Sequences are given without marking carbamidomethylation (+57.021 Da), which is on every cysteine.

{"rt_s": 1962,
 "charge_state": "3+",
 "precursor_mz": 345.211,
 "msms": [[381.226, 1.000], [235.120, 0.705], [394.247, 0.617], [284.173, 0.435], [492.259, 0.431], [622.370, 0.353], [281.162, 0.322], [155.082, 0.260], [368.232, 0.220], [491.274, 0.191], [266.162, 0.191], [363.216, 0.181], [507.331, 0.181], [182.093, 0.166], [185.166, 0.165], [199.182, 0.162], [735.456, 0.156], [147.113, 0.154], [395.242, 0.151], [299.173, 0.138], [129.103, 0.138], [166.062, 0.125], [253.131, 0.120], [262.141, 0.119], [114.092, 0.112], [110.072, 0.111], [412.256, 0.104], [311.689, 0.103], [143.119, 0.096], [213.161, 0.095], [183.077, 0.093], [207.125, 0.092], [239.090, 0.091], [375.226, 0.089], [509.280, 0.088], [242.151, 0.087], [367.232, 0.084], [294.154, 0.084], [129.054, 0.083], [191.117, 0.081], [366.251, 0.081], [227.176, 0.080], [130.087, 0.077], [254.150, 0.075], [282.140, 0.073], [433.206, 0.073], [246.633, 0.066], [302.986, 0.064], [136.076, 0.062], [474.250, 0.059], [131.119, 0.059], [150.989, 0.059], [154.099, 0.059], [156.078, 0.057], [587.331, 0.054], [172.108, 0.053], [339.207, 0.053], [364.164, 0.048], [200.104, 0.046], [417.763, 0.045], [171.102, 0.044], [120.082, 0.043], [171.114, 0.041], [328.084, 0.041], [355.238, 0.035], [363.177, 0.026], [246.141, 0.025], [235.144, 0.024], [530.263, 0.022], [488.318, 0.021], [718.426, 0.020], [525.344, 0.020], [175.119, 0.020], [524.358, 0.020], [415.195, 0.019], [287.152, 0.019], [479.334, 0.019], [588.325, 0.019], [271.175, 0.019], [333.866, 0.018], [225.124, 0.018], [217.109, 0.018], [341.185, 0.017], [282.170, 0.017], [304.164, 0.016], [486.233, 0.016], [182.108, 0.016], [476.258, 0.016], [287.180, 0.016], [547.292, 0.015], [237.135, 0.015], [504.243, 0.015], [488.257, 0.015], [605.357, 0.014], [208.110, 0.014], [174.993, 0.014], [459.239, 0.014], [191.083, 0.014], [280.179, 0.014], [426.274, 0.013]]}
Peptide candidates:
- QAVLLQPHK: 99%
Modifications: none | Bonds covered: 7 of 8 | Organism: Homo sapiens | Neutral mass: 1032.611 Da
Matched peaks:
imm(H): 110.072
y1-H2O: 129.103
y1-NH3: 130.087
int(AV-CO): 143.119
y1: 147.113
int(AV): 171.114
a2: 172.108
b2-H2O: 182.093
b2-NH3: 183.077
int(VL-CO): 185.166
y3²⁺: 191.117
int(LL-CO): 199.182
b2: 200.104
int(PH-CO): 207.125
int(VL): 213.161
int(LL): 227.176
int(PH): 235.120
int(LQ): 242.151
y4-NH3²⁺: 246.633
y2-H2O: 266.162
a3: 271.175
b3-H2O: 281.162
y2: 284.173
b3: 299.173
y5²⁺: 311.689
prec-H2O³⁺: 339.207
int(LLQ): 355.238
int(QPH): 363.177
y3-H2O: 363.216
y6²⁺: 368.232
y3: 381.226
b4-H2O: 394.247
b4: 412.256
y7²⁺: 417.763
y4-H2O: 491.274
y4-NH3: 492.259
b5-H2O: 507.331
b5: 525.344
y5: 622.370
y6-NH3: 718.426
y6: 735.456

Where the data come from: The origin of the sample is Homo sapiens. Acquired with HCD fragmentation.